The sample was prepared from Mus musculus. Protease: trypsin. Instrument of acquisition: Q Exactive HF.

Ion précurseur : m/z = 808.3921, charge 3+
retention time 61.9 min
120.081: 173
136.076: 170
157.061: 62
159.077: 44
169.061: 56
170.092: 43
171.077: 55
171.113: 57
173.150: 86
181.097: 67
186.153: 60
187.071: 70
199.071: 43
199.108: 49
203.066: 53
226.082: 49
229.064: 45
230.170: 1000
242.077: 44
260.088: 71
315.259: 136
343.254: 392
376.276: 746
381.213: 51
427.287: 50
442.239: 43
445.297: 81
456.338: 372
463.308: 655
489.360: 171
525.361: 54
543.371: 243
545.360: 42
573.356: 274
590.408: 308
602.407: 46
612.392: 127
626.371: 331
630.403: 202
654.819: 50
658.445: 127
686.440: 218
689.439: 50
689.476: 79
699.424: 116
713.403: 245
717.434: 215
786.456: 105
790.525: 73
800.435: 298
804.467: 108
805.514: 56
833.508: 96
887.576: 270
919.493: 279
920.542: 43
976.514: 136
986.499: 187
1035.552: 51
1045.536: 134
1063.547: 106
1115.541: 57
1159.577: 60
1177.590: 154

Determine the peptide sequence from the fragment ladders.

Precursor m/z = 808.3921, charge = 3+, neutral mass = 2422.154 Da.

y ladder from the C-terminus, baseline water + proton = 19.018:
y1 376.276: +357.258 = K(+229.16)
y2 463.308: +87.032 = S
y3 626.371: +163.063 = Y
y4 713.403: +87.032 = S
y5 800.435: +87.032 = S
y 986.499: +186.064 = a gap consistent with W, or A + D, or E + G
y 1115.541: +129.042 = E
Delta (MH+ - last y): 1307.62 = a gap that this step does not resolve

Reading from the N-terminal end, the b series starts at a proton (1.007):
b1 343.254: +342.247 = L/I with the terminal +229.16
b2 456.338: +113.084 = L/I
b3 543.371: +87.033 = S
b4 630.403: +87.032 = S
b5 717.434: +87.031 = S
b6 804.467: +87.033 = S
b7 919.493: +115.026 = D
b8 976.514: +57.021 = G
b9 1063.547: +87.033 = S
b10 1177.590: +114.043 = N

b 1177.590 plus y 1115.541 differs from the neutral mass plus two protons by 131.04 = M

These steps get as far as (+229.16)-LLSSSSDGSNME[186.064]SSYSK(+229.16), leaving the gaps open. I and L are not distinguished.

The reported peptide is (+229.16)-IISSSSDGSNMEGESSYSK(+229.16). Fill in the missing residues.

The gap of 186.064 is GE, calculated 186.064.
Whole peptide: calculated 2422.158 Da, measured 2422.154.

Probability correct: 0.99
Peaks accounted for: 376.276: y1, 463.308: y2, 626.371: y3, 713.403: y4, 800.435: y5, 986.499: y7, 1115.541: y8, 343.254: b1, 456.338: b2, 543.371: b3, 630.403: b4, 717.434: b5, 804.467: b6, 919.493: b7, 976.514: b8, 1063.547: b9, 1177.590: b10, 445.297: y2-H2O, 525.361: b3-H2O, 612.392: b4-H2O, 699.424: b5-H2O, 786.456: b6-H2O, 1045.536: b9-H2O, 1159.577: b10-H2O, 315.259: a1, 602.407: a4, 689.439: a5, 1035.552: a9, 159.077: int EG-CO, 169.061: int EG-H2O, 187.071: int EG, 203.066: int SD, 242.077: int SDG-H2O, 260.088: int SDG, 136.076: imm(Y), 230.170: cleaved tag